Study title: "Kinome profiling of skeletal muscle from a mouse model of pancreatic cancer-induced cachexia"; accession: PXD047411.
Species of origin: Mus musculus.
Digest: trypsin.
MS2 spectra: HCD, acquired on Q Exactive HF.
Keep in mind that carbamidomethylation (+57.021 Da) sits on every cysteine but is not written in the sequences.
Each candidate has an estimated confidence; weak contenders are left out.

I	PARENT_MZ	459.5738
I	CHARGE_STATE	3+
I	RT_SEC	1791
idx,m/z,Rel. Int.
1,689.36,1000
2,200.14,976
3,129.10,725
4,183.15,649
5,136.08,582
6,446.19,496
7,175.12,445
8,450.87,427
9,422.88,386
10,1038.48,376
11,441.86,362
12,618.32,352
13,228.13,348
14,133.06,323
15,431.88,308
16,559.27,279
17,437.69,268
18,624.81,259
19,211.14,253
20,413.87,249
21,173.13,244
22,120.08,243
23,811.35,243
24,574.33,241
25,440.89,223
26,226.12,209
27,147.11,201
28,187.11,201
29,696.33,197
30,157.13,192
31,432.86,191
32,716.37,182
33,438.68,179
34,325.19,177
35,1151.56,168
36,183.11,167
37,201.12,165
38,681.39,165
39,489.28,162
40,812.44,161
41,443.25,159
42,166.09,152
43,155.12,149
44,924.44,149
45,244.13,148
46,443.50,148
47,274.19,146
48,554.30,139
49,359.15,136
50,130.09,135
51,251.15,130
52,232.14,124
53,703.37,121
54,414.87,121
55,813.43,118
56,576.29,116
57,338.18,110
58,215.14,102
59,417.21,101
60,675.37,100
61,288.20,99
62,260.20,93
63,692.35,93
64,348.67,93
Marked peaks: y1-H2O (129.10), y1-NH3 (130.09), y1 (147.11), y2-H2O (226.12), y2 (244.13), int PLN (325.19), y6 2+ (348.67), y3 (359.15), y4 (446.19), y5 (559.27), y10 2+ (576.29), y11 2+ (624.81), b6 (681.39), y6 (696.33), y7 (811.35), y8 (924.44), y9 (1038.48), y10 (1151.56)
Hits:
  KPLNIDHLSDD(-18.01)K - probable
Chemical formula: C60H97N17O20 | Error: -7.3 ppm | Bonds covered: 11 of 11 | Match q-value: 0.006 | Protein match: Troponin T, fast skeletal muscle (Tnnt3, Q9QZ47)